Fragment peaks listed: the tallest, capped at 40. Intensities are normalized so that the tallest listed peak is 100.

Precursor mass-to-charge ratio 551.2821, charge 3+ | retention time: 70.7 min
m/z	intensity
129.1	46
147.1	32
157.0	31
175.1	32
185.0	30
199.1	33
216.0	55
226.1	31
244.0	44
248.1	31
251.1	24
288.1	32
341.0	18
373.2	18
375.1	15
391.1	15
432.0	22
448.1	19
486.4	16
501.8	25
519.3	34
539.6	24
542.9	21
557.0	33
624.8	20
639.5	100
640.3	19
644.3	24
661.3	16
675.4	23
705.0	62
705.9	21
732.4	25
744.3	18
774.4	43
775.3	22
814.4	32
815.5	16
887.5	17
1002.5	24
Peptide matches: {"N[Deamidated]KEKMLYEEEIPK": "firm, 98%"}
Calculated monoisotopic mass: 1650.8175 Da
Error: +4.2 ppm
Explained intensity: 37%
Bonds covered: 5 of 12
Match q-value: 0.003
Species: Mus musculus
Measured neutral mass: 1650.824 Da
Residues whose order the peaks leave open: N1-K4, M5-Y7, E10-P12
Peak identities: 147.1 (y1); 486.4 (y4); 744.3 (y6); 251.1 (b4²⁺); 519.3 (b8²⁺); 129.1 (y1-H2O); 1002.5 (y8-H2O); 501.8 (y8-H2O²⁺); 216.0 (a2); 226.1 (y2-H2O or b2-H2O); 244.0 (y2 or b2); 373.2 (b3 or b6²⁺); 705.0 (y11²⁺ or b11²⁺)

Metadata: Digestion was done with trypsin. The instrument in this experiment was Orbitrap Fusion; ions were fragmented by HCD. Fragment m/z values are accurate only to about 0.5.